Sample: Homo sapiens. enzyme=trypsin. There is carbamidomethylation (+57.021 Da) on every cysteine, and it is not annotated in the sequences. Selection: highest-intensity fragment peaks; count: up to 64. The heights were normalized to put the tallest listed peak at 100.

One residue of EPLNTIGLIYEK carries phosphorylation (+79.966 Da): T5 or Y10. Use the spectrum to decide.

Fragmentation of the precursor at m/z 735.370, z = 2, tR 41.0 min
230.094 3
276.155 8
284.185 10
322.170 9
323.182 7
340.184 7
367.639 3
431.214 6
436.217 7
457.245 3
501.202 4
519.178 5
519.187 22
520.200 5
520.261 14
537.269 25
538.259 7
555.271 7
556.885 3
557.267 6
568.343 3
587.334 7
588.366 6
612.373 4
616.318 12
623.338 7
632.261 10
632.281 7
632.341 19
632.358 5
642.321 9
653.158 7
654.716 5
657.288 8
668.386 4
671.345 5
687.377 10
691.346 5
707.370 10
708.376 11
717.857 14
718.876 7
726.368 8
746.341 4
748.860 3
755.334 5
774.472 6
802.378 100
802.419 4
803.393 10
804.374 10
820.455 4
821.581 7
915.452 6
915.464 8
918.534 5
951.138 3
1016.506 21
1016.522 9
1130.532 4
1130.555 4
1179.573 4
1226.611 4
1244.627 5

Y10 carries the modification: EPLNTIGLIY[Phospho]EK. For y3 at 519.187, y4 at 632.261 and y6 at 802.378, Y10 gives a match and placement on T5 gives none.

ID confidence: secure
Peak annotations: 276.155 (y2); 322.170 (b3-H2O); 340.184 (b3); 436.217 (b4-H2O); 519.187 (y3); 537.269 (b5-H2O); 538.259 (b5-NH3); 555.271 (b5); 557.267 (y9-NH3²⁺); 632.261 (y4); 707.370 (b7-H2O); 726.368 (prec-H2O²⁺); 802.378 (y6); 820.455 (b8-H2O); 915.464 (y7); 1016.506 (y8); 1130.555 (y9); 1226.611 (y10-NH3)